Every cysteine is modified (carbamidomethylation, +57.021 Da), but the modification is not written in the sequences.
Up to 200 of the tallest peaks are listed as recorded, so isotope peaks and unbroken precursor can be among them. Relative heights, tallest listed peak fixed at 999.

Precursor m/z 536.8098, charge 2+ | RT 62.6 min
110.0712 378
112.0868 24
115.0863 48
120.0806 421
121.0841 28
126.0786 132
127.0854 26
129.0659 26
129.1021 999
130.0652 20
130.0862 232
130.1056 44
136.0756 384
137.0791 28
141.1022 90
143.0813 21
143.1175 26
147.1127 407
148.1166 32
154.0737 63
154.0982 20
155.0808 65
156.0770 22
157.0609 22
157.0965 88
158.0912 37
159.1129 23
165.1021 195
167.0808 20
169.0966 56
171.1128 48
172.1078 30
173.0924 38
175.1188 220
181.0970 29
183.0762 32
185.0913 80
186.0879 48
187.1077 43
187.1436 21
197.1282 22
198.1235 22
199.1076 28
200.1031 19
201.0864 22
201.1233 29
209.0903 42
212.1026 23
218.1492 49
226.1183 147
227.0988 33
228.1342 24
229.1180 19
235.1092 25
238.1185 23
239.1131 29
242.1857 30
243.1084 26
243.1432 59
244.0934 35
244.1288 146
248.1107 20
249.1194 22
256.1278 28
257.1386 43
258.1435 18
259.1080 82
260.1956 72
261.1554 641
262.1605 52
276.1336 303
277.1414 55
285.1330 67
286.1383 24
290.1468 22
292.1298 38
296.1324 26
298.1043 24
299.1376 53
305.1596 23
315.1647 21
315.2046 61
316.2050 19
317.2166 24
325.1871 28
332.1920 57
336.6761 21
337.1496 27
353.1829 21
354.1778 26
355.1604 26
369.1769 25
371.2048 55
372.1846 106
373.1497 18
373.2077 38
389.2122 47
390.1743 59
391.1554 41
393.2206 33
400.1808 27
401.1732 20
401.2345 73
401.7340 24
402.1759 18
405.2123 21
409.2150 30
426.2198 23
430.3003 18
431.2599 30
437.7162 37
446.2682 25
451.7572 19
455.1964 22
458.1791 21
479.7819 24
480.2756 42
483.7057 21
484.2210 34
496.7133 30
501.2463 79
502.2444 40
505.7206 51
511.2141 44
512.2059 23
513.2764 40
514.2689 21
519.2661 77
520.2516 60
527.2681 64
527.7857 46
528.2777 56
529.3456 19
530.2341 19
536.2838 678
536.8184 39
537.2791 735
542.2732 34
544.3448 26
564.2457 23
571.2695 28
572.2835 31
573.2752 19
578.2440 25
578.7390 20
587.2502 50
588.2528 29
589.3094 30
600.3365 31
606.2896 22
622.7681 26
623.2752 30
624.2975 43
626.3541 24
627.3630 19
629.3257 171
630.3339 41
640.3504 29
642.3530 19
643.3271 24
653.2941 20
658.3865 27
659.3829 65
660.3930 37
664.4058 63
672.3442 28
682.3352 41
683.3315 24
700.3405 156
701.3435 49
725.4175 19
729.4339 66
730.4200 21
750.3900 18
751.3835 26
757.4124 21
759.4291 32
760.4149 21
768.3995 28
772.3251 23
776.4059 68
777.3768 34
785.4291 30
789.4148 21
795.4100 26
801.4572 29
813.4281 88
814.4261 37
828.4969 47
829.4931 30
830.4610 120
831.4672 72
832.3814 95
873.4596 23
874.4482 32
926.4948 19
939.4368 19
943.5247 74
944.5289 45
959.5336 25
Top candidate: LGTHYQIIK, very high, 99%
PTMs: none | Calculated mass: 1071.6077 Da | Share of listed intensity explained: 28% | Backbone bonds with an ion: 8 of 8 | Order taken from the database: none
Interpreted peaks:
- y1, 147.1127
- y2, 260.1956
- y5, 664.4058
- y6, 801.4572
- y6++, 401.2345
- y7++, 451.7572
- y8, 959.5336
- y8++, 480.2756
- b2, 171.1128
- b4, 409.2150
- b5, 572.2835
- b6, 700.3405
- b7, 813.4281
- b8, 926.4948
- y1-H2O, 129.1021
- y1-NH3, 130.0862
- y2-H2O, 242.1857
- b6-H2O, 682.3352
- b7-H2O, 795.4100
- a2, 143.1175
- a6, 672.3442
- a7, 785.4291
- internal-THY, 402.1759
- internal-YQI, 405.2123
- internal-THYQ, 530.2341
- internal-HYQI, 542.2732
- Imm-H, 110.0712
- Imm-Y, 136.0756
- y1-H2O iso1, 130.1056
- Imm-Y iso1, 137.0791
- y1 iso1, 148.1166
- y6++ iso1, 401.7340
- b6 iso1, 701.3435
- b7 iso1, 814.4261

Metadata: The biological material was derived from Mus musculus. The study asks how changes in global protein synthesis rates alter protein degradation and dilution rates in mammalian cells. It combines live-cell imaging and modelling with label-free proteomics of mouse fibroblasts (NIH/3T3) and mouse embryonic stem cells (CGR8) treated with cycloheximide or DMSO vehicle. Digestion enzyme: trypsin. MS2 spectra: HCD, acquired on Orbitrap Exploris 480.